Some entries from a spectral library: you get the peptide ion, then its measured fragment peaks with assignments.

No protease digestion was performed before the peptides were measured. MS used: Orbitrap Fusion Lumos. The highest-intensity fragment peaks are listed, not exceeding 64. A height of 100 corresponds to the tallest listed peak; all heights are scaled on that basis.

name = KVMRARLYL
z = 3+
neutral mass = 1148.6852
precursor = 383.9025
120.081 -- 1
129.102 -- 2
132.102 -- 2 "y1"
136.075 -- 9 "imm. Y"
183.149 -- 2
203.121 -- 2
295.164 -- 2 "y2"
597.327 -- 4
611.342 -- 2
614.357 -- 4
635.386 -- 3 "y5"
646.378 -- 1
682.416 -- 3
708.395 -- 3
710.411 -- 6
725.425 -- 3 "b6-NH3"
745.447 -- 6
774.465 -- 4 "y6-NH3"
791.492 -- 2 "y6"
792.417 -- 2
793.489 -- 1
809.441 -- 9
810.509 -- 1
821.480 -- 2
845.478 -- 3
856.517 -- 3
862.504 -- 3
873.475 -- 3
890.500 -- 2
905.500 -- 8 "y7-NH3"
908.517 -- 51
918.493 -- 3
922.525 -- 20 "y7"
936.504 -- 2
973.571 -- 4
1002.555 -- 1
1004.566 -- 1 "y8-NH3"
1019.578 -- 12
1021.594 -- 100 "y8"
1031.578 -- 4
1049.589 -- 3
1132.660 -- 8
Estimated probability: 0.99

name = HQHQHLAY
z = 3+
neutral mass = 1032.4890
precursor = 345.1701
101.070 -- 2 "imm. Q"
110.071 -- 53 "imm. H"
119.049 -- 4
120.080 -- 1
122.081 -- 1
123.044 -- 5
129.102 -- 3
136.075 -- 45 "imm. Y"
147.044 -- 4
155.092 -- 4
165.054 -- 24
182.081 -- 23 "y1"
188.097 -- 3
210.607 -- 2
220.119 -- 3
221.103 -- 7
223.154 -- 2
223.438 -- 1
238.129 -- 2 "a2"
248.113 -- 4 "b2-H2O"
249.097 -- 7 "b2-NH3"
252.125 -- 2
253.117 -- 3 "y2"
266.124 -- 22 "b2"
283.150 -- 1
294.118 -- 3
312.660 -- 1
326.140 -- 1 "b5-NH3^2"
340.150 -- 1
368.145 -- 4
375.186 -- 2 "a3"
377.154 -- 2
385.171 -- 17 "b3-H2O"
391.193 -- 2 "b6^2"
394.182 -- 2 "internal QHQ"
403.183 -- 6 "b3"
420.209 -- 4
422.176 -- 16
426.714 -- 1 "b7^2"
486.220 -- 1
503.245 -- 3 "a4"
513.229 -- 3 "b4-H2O"
514.215 -- 1 "b4-NH3"
531.240 -- 22 "b4"
559.236 -- 7
605.268 -- 2
623.276 -- 16
640.305 -- 100 "a5"
668.299 -- 46 "b5"
753.386 -- 10
972.094 -- 1
Estimated probability: 0.99

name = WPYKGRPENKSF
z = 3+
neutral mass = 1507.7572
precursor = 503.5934
110.071 -- 3
120.080 -- 19 "imm. F"
122.081 -- 5
129.102 -- 19
130.065 -- 4
132.081 -- 6
136.075 -- 10 "imm. Y"
158.060 -- 10
159.091 -- 34 "imm. W"
165.054 -- 3
166.086 -- 10 "y1"
170.060 -- 9
182.081 -- 10
227.117 -- 4
233.128 -- 8 "internal PY-CO"
235.107 -- 2 "y2-H2O"
253.117 -- 8 "y2"
261.123 -- 3 "internal PY"
269.113 -- 4
308.170 -- 2
364.150 -- 8
383.132 -- 3
442.182 -- 3
444.894 -- 4
478.239 -- 2
485.222 -- 16
497.588 -- 3 "precursor-H2O^3"
499.170 -- 2
527.255 -- 3
555.284 -- 2
588.312 -- 3
619.321 -- 6
621.302 -- 4
628.831 -- 3 "b10^2"
640.340 -- 19
662.346 -- 2
672.841 -- 5
682.359 -- 8
745.275 -- 2
806.422 -- 3
810.460 -- 3
824.430 -- 5
825.422 -- 3
842.392 -- 8
892.421 -- 5
934.477 -- 15 "y8"
973.523 -- 3
980.463 -- 3
1005.456 -- 9
1062.570 -- 23 "y9"
1070.576 -- 13
1121.581 -- 5
1157.608 -- 8
1196.590 -- 4
1225.635 -- 24 "y10"
1238.622 -- 11
1305.659 -- 9 "y11-NH3"
1322.680 -- 100 "y11"
1326.664 -- 5 "b11-NH3"
1334.679 -- 22
1360.674 -- 21
1463.744 -- 13
1491.727 -- 39
1508.760 -- 11 "precursor"
Estimated probability: 0.99